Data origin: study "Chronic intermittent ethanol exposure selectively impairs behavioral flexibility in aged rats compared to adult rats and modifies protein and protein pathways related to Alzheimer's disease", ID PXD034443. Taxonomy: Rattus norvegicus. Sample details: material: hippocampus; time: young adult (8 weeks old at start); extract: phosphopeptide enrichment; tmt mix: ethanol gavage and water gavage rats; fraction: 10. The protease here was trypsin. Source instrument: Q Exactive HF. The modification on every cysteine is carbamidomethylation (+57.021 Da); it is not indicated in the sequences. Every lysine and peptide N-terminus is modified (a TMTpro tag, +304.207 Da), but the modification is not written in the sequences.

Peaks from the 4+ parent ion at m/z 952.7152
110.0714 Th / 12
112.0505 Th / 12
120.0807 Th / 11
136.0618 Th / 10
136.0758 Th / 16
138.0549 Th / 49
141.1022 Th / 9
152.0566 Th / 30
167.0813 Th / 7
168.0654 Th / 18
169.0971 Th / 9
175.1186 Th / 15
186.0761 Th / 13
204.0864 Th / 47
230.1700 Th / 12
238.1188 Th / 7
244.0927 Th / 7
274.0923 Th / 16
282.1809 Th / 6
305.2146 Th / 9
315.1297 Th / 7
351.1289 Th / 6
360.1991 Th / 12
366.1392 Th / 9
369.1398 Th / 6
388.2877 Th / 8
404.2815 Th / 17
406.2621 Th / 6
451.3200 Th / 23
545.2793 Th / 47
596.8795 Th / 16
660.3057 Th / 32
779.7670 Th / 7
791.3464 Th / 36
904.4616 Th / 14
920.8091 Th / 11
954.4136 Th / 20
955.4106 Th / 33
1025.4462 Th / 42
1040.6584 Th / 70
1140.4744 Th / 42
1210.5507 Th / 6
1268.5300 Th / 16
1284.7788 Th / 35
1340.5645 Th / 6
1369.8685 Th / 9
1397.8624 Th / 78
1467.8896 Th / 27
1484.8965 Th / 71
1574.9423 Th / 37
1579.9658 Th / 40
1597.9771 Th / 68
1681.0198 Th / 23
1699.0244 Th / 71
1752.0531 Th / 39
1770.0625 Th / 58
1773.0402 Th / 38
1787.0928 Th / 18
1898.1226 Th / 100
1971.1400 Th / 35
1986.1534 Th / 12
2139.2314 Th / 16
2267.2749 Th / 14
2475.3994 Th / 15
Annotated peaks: 175.1186 = y1 +R | 360.1991 = y3 +GQ | 545.2793 = y5 +GQ | 660.3057 = y6 +D | 791.3464 = y7 +M | 954.4136 = y8 +Y | 1025.4462 = y9 +A | 1140.4744 = y10 +D | 1268.5300 = y11 +Q | 406.2621 = b1 +T | 1040.6584 = b4 +TTK | 1284.7788 = b6 +PF | 1397.8624 = b7 +I | 1484.8965 = b8 +S | 1597.9771 = b9 +I | 1699.0244 = b10 +T | 1770.0625 = b11 +A | 1898.1226 = b12 +Q | 1579.9658 = b9-H2O | 1681.0198 = b10-H2O | 1752.0531 = b11-H2O | 1369.8685 = a7 | 244.0927 = internal QD | 315.1297 = internal AQD | 120.0807 = immonium F | 136.0758 = immonium Y | 305.2146 = cleaved tag
Peptide matches:
1) TTTKPFISITAQSS[+79.9663]TESAQDAYMDGQGQR (0.35)
2) TTTKPFISITAQSSTES[+79.9663]AQDAYMDGQGQR (0.30)
3) TTTKPFISITAQS[+79.9663]STESAQDAYMDGQGQR (0.20)
4) TTTKPFISITAQSST[+79.9663]ESAQDAYMDGQGQR (0.10)
Protein match: Disks large-associated protein 1 (Dlgap1, P97836); Taxon: Rattus norvegicus; Neutral mass: 3806.832 Da